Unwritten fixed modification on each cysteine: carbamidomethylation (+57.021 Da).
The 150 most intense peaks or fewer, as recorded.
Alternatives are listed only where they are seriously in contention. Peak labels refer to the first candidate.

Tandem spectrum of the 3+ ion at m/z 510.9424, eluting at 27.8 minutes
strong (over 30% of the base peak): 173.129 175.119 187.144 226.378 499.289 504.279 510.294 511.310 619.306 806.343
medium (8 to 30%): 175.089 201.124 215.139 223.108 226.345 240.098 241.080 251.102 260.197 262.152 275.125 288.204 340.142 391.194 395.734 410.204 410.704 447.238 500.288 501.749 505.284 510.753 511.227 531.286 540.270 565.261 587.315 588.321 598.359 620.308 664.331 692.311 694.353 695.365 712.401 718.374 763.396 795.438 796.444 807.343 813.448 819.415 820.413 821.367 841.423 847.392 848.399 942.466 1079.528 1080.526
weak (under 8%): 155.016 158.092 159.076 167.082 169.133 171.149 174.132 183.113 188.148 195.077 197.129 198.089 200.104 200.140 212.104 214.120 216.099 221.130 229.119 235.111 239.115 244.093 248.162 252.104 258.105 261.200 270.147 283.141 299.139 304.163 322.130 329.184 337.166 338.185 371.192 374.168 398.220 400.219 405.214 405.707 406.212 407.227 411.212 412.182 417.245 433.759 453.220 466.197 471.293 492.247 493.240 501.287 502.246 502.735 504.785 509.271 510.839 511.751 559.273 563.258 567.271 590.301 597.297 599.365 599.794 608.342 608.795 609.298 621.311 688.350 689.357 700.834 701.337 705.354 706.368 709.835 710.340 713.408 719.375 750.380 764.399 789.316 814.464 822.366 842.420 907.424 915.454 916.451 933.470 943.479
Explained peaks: 175.119 = y1+ +R, 304.163 = y2+ +E, 391.194 = y3+ +S, 504.279 = y4+ +I, 619.306 = y5+ +D, 718.374 = y6+ +V, 819.415 = y7+ +T, 933.470 = y8+ +N, 200.140 = b2+ +KA, 329.184 = b3+ +E, 400.219 = b4+ +A, 499.289 = b5+ +V, 598.359 = b6+ +V, 712.401 = b7+ +N, 813.448 = b8+ +T, 407.227 = b8++, 158.092 = y1-NH3+, 374.168 = y3-NH3+, 915.454 = y8-H2O+, 183.113 = b2-NH3+, 795.438 = b8-H2O+, 398.220 = b8-H2O++, 471.293 = a5+, 371.192 = internal AEAV, 505.284 = y4+ isotope, 599.365 = b6+ isotope, 620.308 = y5+ isotope, 621.311 = y5+ 2nd isotope, 713.408 = b7+ isotope, 719.375 = y6+ isotope, 796.444 = b8-H2O+ isotope, 820.413 = y7+ isotope, 916.451 = y8-H2O+ isotope
Hits:
1. KAEAVVNTVDISER (prob. 99%)
Error: +0.3 ppm
Backbone bonds with an ion: 12 of 13
Protein: pre-rRNA 2'-O-ribose RNA methyltransferase FTSJ3 (FTSJ3, Q8IY81)
Observed mass: 1529.805 Da

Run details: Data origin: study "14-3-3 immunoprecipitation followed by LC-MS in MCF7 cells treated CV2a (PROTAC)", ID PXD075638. The origin of the sample is Homo sapiens. The study tests whether a molecular glue-based PROTAC (CV2a), linking a 14-3-3/ERα stabilizer to a VHL ligand, stabilizes the 14-3-3/ERα complex in cells. MCF7 cells were treated with vehicle (DMSO) or 10 µM CV2a for 6 or 24 h, and endogenous 14-3-3 was immunoprecipitated and its interactors were profiled by label-free LC-MS/MS. Pan-14-3-3 antibody immunoprecipitation from 1 mg lysate on protein A/G magnetic beads, on-bead trypsin digestion, C18 desalting; nanoLC C18 50 cm, 68 min gradient, Orbitrap Exploris 480, DDA HCD positive mode. The peptides come from proteins digested with trypsin. Fragment spectra were generated by HCD and measured on Orbitrap Exploris 480.